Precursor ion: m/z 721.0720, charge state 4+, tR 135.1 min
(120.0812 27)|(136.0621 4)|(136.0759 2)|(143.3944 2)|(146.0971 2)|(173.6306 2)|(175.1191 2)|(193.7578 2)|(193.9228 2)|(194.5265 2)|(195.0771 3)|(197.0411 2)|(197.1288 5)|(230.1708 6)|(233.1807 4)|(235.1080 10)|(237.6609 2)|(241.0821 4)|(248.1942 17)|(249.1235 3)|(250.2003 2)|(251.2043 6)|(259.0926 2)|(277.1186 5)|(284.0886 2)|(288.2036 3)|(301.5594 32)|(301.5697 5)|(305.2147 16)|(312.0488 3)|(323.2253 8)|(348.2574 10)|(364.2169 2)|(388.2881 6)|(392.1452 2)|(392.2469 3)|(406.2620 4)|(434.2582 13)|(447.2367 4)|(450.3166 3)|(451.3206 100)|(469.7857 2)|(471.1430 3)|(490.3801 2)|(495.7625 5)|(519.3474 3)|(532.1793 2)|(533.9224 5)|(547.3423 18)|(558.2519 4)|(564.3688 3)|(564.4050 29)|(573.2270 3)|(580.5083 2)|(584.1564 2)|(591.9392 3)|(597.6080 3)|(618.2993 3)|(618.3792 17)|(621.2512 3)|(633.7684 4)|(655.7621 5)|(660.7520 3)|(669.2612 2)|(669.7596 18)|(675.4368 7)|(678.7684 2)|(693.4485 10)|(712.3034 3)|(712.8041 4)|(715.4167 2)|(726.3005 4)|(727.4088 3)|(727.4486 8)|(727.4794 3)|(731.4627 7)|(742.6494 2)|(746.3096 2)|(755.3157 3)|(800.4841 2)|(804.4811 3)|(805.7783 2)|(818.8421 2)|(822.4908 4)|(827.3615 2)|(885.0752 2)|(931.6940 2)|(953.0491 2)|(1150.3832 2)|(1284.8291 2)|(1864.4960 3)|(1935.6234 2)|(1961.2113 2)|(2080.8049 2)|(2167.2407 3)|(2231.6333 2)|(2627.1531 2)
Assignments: none made
Leading candidate: no reliable match
Precursor neutral mass: 2880.259 Da

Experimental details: The biological material was derived from Mus musculus. Sample conditions: material: brain. Protease: trypsin. Acquired on Q Exactive HF with HCD.